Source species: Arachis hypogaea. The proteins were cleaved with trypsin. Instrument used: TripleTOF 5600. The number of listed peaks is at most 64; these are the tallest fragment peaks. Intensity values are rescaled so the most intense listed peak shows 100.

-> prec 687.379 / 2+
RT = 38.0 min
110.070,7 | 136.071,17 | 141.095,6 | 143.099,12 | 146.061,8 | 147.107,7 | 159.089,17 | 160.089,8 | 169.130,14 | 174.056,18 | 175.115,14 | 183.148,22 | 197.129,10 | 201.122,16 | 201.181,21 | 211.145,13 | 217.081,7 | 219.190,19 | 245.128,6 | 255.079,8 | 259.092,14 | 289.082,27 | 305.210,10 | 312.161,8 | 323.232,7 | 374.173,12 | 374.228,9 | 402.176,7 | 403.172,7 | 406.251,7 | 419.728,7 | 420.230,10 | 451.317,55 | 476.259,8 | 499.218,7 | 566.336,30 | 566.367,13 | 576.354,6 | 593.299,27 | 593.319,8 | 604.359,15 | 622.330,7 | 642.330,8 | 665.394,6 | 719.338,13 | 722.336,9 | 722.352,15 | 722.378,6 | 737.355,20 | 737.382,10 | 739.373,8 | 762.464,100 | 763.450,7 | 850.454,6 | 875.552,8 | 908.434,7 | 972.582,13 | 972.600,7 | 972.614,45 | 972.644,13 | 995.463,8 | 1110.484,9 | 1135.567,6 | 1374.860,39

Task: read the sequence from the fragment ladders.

For the precursor at m/z 687.379 in charge state 2+, the neutral mass is 1372.743 Da.

The y ladder begins at 19.018 (water plus a proton) and is read from the C-terminus:
y1 451.317: +432.299 = K(+304.21)
y2 566.336: +115.019 = D
y4 762.464: +196.128 = a gap consistent with P + V
y5 875.552: +113.088 = L/I
y6 972.600: +97.048 = P
The gap from the last y ion to the whole peptide (MH+) is 401.15, which corresponds to a gap of unknown composition

Beginning at a proton (1.007), read the b ions from the N-terminus:
b1 174.056: +173.049 = M with the terminal +42.01
b2 289.082: +115.026 = D
b3 402.176: +113.094 = L/I
b4 499.218: +97.042 = P

From these steps alone: [+42.0106]-MDLPL(196.128 Da)DK[+304.2054]. L = Leu or Ile.

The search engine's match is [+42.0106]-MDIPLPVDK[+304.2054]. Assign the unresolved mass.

PV accounts for the 196.128 gap (calc. 196.121).
The peptide's calculated mass is 1372.758 Da.

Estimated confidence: 99%
Ions assigned:
y4	762.464
y1	451.317
y2	566.336
b2	289.082
b1	174.056
a3	374.173
tag ion	305.210
a1	146.061
y5	875.552
b4	499.218
y6	972.600
b3	402.176